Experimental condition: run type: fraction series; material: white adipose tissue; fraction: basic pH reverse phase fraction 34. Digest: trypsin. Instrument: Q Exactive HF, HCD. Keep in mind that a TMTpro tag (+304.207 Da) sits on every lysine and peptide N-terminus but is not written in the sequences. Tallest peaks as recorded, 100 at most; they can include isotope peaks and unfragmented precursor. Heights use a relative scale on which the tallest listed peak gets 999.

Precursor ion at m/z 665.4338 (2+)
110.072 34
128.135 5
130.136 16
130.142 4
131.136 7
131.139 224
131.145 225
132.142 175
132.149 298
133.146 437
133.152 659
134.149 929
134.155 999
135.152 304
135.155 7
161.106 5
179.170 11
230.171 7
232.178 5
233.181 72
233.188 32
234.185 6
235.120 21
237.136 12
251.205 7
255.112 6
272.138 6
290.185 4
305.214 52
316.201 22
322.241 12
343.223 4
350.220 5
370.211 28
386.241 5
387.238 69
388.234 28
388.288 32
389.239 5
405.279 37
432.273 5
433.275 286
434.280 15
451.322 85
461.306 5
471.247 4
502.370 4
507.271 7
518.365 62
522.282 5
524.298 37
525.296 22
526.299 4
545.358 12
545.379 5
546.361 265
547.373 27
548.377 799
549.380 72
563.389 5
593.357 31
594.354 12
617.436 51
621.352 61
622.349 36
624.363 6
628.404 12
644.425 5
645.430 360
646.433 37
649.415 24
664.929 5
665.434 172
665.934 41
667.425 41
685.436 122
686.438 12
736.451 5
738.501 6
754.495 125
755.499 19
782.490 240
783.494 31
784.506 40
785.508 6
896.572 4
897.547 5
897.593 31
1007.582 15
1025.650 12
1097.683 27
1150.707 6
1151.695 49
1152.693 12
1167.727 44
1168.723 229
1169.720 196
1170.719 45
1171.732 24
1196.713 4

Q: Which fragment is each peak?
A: 451.322 = y1 +K, 548.377 = y2 +P, 685.436 = y3 +H, 784.506 = y4 +V, 897.593 = y5 +L, 433.275 = b2 +GA, 546.361 = b3 +L, 645.430 = b4 +V, 782.490 = b5 +H, 667.425 = y3-H2O, 405.279 = a2, 518.365 = a3, 617.436 = a4, 754.495 = a5, 665.434 = prec(2+), 235.120 = internal-HP, 237.136 = internal-VH, 350.220 = internal-LVH, 110.072 = imm. H, 305.214 = whole tag, 128.135 = reporter, 130.136 = reporter, 130.142 = reporter, 131.136 = reporter, 131.139 = reporter, 131.145 = reporter, 132.142 = reporter, 132.149 = reporter, 133.146 = reporter, 133.152 = reporter, 134.149 = reporter, 134.155 = reporter, 135.152 = reporter, 135.155 = reporter, 434.280 = b2 M+1, 549.380 = y2 M+1, 646.433 = b4 M+1, 665.934 = prec(2+) M+1, 686.438 = y3 M+1, 755.499 = a5 M+1, 783.494 = b5 M+1, 785.508 = y4 M+1

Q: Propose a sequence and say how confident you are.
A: GALVHPK
ID confidence: 99%

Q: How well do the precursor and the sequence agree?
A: A theoretical m/z of 665.4286 puts the error at +7.9 ppm.

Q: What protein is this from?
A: Pericentrin (Pcnt, P48725), residues 2786 to 2792.

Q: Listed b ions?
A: b2, b3, b4 and b5.

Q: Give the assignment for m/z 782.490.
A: Ion: b5. m/z: 782.490. Corresponds to the first 5 residues (GALVH), charge 1+.